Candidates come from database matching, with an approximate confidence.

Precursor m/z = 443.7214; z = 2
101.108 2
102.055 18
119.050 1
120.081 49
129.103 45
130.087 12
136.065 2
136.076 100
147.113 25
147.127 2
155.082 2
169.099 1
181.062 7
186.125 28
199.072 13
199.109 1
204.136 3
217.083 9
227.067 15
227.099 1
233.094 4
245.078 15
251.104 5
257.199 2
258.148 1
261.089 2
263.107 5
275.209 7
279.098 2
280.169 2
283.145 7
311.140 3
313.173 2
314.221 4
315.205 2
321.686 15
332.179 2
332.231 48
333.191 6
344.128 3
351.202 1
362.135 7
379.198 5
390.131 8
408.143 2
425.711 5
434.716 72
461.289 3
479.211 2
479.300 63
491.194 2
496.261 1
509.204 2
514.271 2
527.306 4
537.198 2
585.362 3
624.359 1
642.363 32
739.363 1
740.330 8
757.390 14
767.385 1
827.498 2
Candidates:
* EDYFGKK (0.99)
Modified residues: none
Formula: C41H59N9O13
Theoretical neutral mass: 885.4232 Da
Precursor mass error: +5.7 ppm
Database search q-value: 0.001
Protein match: Homocitrate synthase NifV (SAMN02745219_02409, A0A1M6IT90)
Protein positions: 382-388
Measured neutral mass: 885.428 Da
Residues the ladder does not order: none
Ion assignments:
101.108 2 imm. K
102.055 18 a1
119.050 1 ?
120.081 49 imm. F
129.103 45 y1-18
130.087 12 y1-17
136.065 2 ?
136.076 100 imm. Y
147.113 25 y1
147.127 2 ?
155.082 2 ?
169.099 1 ?
181.062 7 ?
186.125 28 internal GK
199.072 13 ?
199.109 1 ?
204.136 3 ?
217.083 9 a2
227.067 15 b2-18
227.099 1 ?
233.094 4 ?
245.078 15 b2
251.104 5 internal DY-28
257.199 2 y2-18
258.148 1 ?
261.089 2 ?
263.107 5 ?
275.209 7 y2
279.098 2 internal DY
280.169 2 ?
283.145 7 internal YF-28
311.140 3 internal YF
313.173 2 y5-17^2
314.221 4 y3-18
315.205 2 y3-17
321.686 15 y5^2
332.179 2 ?
332.231 48 y3
333.191 6 ?
344.128 3 ?
351.202 1 ?
362.135 7 ?
379.198 5 y6^2
390.131 8 b3-18
408.143 2 b3
425.711 5 ?
434.716 72 precursor-18^2
461.289 3 y4-18
479.211 2 ?
479.300 63 y4
491.194 2 ?
496.261 1 internal YFGK
509.204 2 ?
514.271 2 ?
527.306 4 ?
537.198 2 b4-18
585.362 3 ?
624.359 1 ?
642.363 32 y5
739.363 1 ?
740.330 8 b6
757.390 14 y6
767.385 1 ?
827.498 2 ?

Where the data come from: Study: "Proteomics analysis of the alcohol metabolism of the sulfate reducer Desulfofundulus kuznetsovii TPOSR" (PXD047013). In terms of species, the sample is from Desulfofundulus sp. TPOSR. Sample details: strain: TPOSR (DSM 110707); genome: GCF_011393055.1; material: cells; treatment: methanol (20 mM) as electron donor; time: mid-exponential phase. Digested with trypsin. Spectra were recorded on Orbitrap Exploris 480 using HCD fragmentation.